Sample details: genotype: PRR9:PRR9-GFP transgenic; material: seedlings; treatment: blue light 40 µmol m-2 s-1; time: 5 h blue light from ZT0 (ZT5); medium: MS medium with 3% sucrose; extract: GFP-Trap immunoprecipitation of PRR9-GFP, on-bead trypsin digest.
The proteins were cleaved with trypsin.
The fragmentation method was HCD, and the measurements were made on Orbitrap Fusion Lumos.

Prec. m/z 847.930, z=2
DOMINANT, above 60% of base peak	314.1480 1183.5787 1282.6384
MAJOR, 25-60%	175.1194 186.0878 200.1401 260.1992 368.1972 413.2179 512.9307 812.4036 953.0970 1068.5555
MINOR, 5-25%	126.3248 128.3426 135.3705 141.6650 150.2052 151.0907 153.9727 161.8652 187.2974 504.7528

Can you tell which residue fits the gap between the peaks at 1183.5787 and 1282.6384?
Gap: 99.0597 | Match: valine (V) | Residue mass: 99.0684

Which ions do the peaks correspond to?
y2 +LK: 260.1992
y8: 1068.5555
y9 +D: 1183.5787
y10 +V: 1282.6384
y13++ +NQV: 812.4036
b2 +AN: 186.0878
b3 +Q: 314.1480
b4 +V: 413.2179

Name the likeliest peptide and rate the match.
ANQVVDNYYRPDLK [99%]